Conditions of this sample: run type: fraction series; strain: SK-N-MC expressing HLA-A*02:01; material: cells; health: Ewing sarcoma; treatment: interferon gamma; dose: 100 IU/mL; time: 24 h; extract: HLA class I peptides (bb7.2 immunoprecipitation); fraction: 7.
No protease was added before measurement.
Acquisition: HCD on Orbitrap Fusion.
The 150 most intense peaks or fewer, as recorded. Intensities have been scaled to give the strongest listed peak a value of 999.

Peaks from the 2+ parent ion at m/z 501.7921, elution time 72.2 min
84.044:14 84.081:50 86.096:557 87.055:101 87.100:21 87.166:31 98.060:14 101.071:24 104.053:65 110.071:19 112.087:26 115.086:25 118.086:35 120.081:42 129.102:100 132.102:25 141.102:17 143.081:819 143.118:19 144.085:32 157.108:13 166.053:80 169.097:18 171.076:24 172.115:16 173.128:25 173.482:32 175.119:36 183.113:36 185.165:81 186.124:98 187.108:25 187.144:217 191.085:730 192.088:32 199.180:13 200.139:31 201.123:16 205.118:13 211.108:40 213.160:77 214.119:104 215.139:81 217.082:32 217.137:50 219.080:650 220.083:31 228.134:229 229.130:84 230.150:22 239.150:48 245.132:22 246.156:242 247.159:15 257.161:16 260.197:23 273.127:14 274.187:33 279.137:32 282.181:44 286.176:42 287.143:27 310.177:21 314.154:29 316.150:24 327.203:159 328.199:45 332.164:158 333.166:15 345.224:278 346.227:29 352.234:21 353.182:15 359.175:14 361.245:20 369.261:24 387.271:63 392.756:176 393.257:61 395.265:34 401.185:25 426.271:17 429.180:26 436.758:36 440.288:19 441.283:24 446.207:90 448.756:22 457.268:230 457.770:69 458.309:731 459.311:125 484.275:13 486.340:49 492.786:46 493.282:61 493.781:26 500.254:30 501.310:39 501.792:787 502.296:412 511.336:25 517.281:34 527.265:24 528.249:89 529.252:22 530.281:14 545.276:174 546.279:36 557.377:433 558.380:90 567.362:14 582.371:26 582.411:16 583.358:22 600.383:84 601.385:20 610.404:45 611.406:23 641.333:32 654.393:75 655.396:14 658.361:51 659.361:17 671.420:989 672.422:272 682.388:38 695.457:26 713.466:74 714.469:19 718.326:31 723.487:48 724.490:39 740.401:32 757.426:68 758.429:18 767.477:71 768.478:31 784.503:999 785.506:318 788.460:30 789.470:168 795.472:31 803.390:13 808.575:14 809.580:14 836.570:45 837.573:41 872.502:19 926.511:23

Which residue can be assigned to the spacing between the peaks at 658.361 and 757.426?
Observed difference: 99.065. Matching residue: valine (V). Residue mass: 99.068.

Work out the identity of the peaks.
{"784.503": "y(7)", "671.420": "y(6)", "501.792": "parent++", "458.309": "y(4)", "191.085": "a(2)", "219.080": "b(2)", "86.096": "immonium L/I", "557.377": "y(5)", "502.296": "parent++ iso1", "785.506": "y(7) iso1", "345.224": "y(3)", "672.422": "y(6) iso1", "246.156": "y(2)", "457.268": "b(8)++", "228.134": "int LN", "392.756": "y(7)++", "545.276": "b(5)", "327.203": "int LNV", "332.164": "b(3)", "459.311": "y(4) iso1", "214.119": "int NV", "87.055": "immonium N", "186.124": "int NV-CO", "558.380": "y(5) iso1", "446.207": "b(4)", "528.249": "b(5)-NH3", "229.130": "y(2)-NH3", "185.165": "int VL-CO", "213.160": "int VL", "654.393": "y(6)-NH3", "767.477": "y(7)-NH3", "457.770": "b(8)++ iso1", "757.426": "b(7)", "104.053": "immonium M", "393.257": "y(7)++ iso1", "493.282": "parent-NH3++", "658.361": "b(6)", "217.137": "int ML-CO", "492.786": "parent-H2O++", "328.199": "y(3)-NH3", "546.279": "b(5) iso1", "517.281": "a(5)", "641.333": "b(6)-NH3", "192.088": "a(2) iso1", "740.401": "b(7)-NH3", "220.083": "b(2) iso1", "200.139": "int LN-CO", "768.478": "y(7)-NH3 iso1", "346.227": "y(3) iso1", "314.154": "b(3)-H2O", "429.180": "b(4)-NH3", "112.087": "immonium R-NH3", "493.781": "parent-NH3++ iso1", "527.265": "b(5)-H2O", "441.283": "y(4)-NH3", "369.261": "int LVR", "448.756": "b(8)-NH3++", "529.252": "b(5)-NH3 iso1", "245.132": "int ML", "87.100": "immonium L/I iso1", "440.288": "int LNVL", "758.429": "b(7) iso1", "659.361": "b(6) iso1", "426.271": "int NVLV", "247.159": "y(2) iso1", "333.166": "b(3) iso1", "655.396": "y(6)-NH3 iso1", "359.175": "int MLN"}

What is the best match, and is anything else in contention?
SMLNVLVRA, probability 99%

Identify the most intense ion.
Peak m/z 784.503 -> y(7): the last 7 residues (LNVLVRA), charge 1+.